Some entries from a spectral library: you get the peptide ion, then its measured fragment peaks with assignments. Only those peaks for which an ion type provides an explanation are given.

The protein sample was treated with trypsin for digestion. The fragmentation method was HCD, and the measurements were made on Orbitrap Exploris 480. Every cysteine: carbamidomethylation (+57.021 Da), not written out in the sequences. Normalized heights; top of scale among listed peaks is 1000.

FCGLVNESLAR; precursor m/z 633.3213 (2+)
-----
#1 1118.560 ... 90 = y10
#2 958.532 ... 1000 = y9
#3 901.510 ... 127 = y8
#4 788.426 ... 538 = y7
#5 689.359 ... 491 = y6
#6 575.315 ... 82 = y5
#7 559.787 ... 74 = y10 2+
#8 478.212 ... 70 = b4
#9 450.217 ... 112 = a4
#10 446.273 ... 105 = y4
#11 365.128 ... 254 = b3
#12 331.144 ... 116 = int. CGL
#13 308.106 ... 255 = b2
#14 280.111 ... 101 = a2
#15 175.119 ... 95 = y1
#16 120.081 ... 488 = immonium F
#17 102.055 ... 46 = immonium E
-----
Est. probability: 0.99